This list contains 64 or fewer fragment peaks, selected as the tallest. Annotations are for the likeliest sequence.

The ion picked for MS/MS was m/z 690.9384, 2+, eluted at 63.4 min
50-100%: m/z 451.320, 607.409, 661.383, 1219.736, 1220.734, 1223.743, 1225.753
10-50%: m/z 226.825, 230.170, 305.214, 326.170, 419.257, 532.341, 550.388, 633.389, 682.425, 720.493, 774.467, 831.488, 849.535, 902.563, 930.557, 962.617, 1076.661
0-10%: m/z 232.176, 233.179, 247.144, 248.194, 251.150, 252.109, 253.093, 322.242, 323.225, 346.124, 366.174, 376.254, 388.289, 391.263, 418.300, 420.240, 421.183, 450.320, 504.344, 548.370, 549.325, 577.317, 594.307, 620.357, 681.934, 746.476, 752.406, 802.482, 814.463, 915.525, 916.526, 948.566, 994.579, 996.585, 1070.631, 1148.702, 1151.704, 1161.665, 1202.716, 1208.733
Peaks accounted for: 305.214 whole tag; 391.263 a1+; 419.257 b1+; 451.320 y1+; 504.344 a2+; 532.341 b2+; 550.388 y2+; 607.409 y3+; 633.389 a3+; 661.383 b3+; 681.934 p-H2O++; 682.425 p-NH3++; 720.493 y4+; 746.476 a4+; 774.467 b4+; 814.463 b5-NH3+; 831.488 b5+; 849.535 y5+; 902.563 a6+; 930.557 b6+; 962.617 y6+
Sequences that fit:
- [TMTpro]-NLELGVK[TMTpro]: 99%
Elemental formula: C50[13C]14H111N11[15N]4O17 | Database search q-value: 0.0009 | Source protein: Cell morphology protein (Bd2392, Q6MKJ6) | Residues: 163-169 | Protein's organism: Bdellovibrio bacteriovorus | Measured neutral mass: 1379.862 Da

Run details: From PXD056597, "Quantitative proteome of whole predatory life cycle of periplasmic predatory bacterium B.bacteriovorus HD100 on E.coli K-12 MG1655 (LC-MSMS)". The sample material stems from Bdellovibrio bacteriovorus HD100. Sample conditions: strain: HD100 and K-12 MG1655; material: cell pellet; genotype: wild type; medium: Ca/HEPES buffer. Peptides were produced with trypsin as the protease. MS instrument: Orbitrap Fusion Lumos.